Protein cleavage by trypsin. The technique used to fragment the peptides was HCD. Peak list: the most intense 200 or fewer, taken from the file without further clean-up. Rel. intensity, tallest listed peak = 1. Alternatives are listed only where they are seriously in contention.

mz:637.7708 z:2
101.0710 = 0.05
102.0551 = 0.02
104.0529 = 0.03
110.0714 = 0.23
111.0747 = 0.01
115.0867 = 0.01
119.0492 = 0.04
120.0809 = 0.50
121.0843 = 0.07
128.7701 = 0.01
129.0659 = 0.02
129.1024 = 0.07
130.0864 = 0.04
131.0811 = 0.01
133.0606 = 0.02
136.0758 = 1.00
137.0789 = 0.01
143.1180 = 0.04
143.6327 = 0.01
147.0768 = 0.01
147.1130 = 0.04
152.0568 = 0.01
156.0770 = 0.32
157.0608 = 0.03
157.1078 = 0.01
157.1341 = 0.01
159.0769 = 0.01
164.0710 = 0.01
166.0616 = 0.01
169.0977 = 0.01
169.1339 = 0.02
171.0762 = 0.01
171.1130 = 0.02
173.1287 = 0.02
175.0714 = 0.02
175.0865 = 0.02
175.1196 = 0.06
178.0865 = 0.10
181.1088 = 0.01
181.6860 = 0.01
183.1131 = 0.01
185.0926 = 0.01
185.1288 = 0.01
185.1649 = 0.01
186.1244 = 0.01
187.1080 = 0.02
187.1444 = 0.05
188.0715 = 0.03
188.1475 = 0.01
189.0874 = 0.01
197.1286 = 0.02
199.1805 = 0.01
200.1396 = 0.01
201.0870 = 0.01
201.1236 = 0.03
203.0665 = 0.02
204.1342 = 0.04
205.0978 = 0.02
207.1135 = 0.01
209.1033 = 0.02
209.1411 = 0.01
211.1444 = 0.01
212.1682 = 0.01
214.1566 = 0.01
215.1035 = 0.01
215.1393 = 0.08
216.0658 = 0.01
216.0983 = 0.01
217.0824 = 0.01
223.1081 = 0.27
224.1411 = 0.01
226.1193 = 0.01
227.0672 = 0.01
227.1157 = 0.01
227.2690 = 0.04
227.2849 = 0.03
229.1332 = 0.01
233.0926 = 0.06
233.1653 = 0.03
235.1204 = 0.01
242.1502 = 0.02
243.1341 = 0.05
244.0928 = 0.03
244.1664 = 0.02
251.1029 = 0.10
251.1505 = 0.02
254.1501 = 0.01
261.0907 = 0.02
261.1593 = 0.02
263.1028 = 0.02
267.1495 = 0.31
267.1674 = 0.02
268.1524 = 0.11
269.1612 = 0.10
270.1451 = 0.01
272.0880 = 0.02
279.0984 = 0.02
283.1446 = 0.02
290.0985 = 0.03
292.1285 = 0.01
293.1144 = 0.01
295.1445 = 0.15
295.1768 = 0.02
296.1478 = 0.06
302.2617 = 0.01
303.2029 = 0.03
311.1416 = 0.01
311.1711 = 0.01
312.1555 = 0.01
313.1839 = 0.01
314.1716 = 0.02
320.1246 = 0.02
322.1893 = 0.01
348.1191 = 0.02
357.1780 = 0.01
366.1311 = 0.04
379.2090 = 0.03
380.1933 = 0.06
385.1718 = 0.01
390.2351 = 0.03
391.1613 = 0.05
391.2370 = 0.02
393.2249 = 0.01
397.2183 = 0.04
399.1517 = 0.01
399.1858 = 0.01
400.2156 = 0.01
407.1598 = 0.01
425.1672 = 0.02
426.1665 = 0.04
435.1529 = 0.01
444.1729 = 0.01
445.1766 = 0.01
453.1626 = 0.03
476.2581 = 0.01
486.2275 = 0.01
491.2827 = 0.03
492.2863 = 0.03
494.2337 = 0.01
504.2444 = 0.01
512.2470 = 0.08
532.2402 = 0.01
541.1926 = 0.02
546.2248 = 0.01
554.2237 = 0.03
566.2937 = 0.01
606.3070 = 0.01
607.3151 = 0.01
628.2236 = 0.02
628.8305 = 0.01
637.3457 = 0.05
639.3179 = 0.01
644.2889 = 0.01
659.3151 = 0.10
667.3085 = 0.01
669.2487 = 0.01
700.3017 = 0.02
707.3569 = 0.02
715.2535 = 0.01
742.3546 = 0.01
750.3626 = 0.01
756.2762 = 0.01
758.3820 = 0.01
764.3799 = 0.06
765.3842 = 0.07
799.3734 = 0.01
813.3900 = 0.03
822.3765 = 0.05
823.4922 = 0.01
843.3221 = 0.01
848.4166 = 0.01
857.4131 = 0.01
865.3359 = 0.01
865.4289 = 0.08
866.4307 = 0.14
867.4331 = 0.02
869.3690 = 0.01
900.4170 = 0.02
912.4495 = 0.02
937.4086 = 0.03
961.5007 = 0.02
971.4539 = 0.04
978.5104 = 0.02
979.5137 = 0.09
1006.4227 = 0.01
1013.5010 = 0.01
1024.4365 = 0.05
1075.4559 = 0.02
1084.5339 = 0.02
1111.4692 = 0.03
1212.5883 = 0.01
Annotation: 156.0770 y1; 269.1612 y2; 397.2183 y3; 512.2470 y4; 659.3151 y5; 822.3765 y6; 937.4086 y7; 1024.4365 y8; 1111.4692 y9; 251.1029 b2; 453.1626 b4; 251.1505 y2-H2O; 379.2090 y3-H2O; 380.1933 y3-NH3; 494.2337 y4-H2O; 1006.4227 y8-H2O; 233.0926 b2-H2O; 320.1246 b3-H2O; 435.1529 b4-H2O; 223.1081 a2; 425.1672 a4; 147.0768 int. SS-CO; 157.0608 int. SS-H2O; 175.0714 int. SS; 203.0665 int. SD; 214.1566 int. QL-CO; 216.0983 int. DQ-CO; 242.1502 int. QL; 244.0928 int. DQ; 263.1028 int. FD; 272.0880 int. SSD-H2O; 279.0984 int. DY; 283.1446 int. YF-CO; 290.0985 int. SSD; 311.1416 int. YF; 348.1191 int. SDY-H2O; 357.1780 int. DQL; 366.1311 int. SDY; 391.1613 int. FDQ; 426.1665 int. DYF; 504.2444 int. FDQL; 541.1926 int. DYFD; 554.2237 int. YFDQ; 101.0710 Q immonium; 110.0714 H immonium; 120.0809 F immonium; 136.0758 Y immonium; 111.0747 H immonium isotope; 121.0843 F immonium isotope; 137.0789 Y immonium isotope
Sequence: YSSDYFDQLH [firm, 99%]
Elemental formula: C58H75N13O20
Calculated mass: 1273.5251 Da
Mass error: +1.5 ppm
Observed mass: 1273.527 Da
Termini: one end was not made by the enzyme
Order not fixed by the main ion series: none